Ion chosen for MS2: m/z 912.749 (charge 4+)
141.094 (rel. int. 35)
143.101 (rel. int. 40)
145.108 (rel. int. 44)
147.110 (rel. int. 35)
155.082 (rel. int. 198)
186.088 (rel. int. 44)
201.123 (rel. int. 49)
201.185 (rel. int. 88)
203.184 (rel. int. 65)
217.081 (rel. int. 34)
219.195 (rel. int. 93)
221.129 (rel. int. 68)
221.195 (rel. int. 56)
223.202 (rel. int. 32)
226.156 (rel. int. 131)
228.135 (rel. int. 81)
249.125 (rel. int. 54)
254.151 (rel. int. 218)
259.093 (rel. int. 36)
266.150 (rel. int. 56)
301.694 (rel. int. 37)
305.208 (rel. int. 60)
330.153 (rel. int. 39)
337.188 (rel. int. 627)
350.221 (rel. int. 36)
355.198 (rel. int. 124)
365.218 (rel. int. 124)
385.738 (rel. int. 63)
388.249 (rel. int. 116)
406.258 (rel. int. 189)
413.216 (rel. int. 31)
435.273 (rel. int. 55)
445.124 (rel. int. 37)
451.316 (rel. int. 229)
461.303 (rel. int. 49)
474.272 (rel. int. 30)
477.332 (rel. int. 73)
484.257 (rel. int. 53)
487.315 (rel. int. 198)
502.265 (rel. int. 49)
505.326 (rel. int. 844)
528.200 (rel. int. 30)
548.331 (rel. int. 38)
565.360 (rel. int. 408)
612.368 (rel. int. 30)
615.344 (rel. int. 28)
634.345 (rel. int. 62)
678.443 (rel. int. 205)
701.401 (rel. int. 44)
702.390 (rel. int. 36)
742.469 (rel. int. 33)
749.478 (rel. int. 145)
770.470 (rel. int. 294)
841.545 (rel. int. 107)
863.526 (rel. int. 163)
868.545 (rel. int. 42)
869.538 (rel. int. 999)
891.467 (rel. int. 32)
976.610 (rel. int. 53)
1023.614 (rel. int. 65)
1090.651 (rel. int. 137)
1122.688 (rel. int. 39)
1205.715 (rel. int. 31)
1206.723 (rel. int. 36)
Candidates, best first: {"(itraq8)-TVPPAVPGVTFLSGGQSEEEASINLNAINK(itraq8)": "highly likely, 90%"}
Calculated mass: 3646.9668 Da
Intensity explained: 73%
Bonds covered: 13 of 29
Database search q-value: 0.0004
Stretches of unproven order: P3-A5, P7-G8, T10-I23
Peak labels:
155.082 internal-PG
186.088 internal-GQ
201.123 internal-VT
217.081 internal-SE
221.129 internal-TF-28
228.135 internal-IN
249.125 internal-TF
254.151 internal-VPG
259.093 internal-EE
266.150 internal-PPA
305.208 whole tag
355.198 internal-PGVT
365.218 internal-VPPA
406.258 b1
413.216 internal-NLNA
451.316 y1
477.332 a2
487.315 b2-18
502.265 internal-PGVTF
505.326 b2
548.331 y2-17
565.360 y2
615.344 internal-PGVTFL
678.443 y3
742.469 a5
749.478 y4
770.470 b5
841.545 a6
863.526 y5
869.538 b6
976.610 y6
1023.614 b8
1090.651 y7
1122.688 b9
1205.715 b10-18
1206.723 b10-18+i

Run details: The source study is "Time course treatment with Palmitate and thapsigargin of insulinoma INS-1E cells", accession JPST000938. The sample is from Rattus rattus. Experimental condition: material: INS-1E insulinoma cells; strain: INS-1E. Digestion protease: trypsin. Recorded with HCD fragmentation (instrument: LTQ Orbitrap Velos).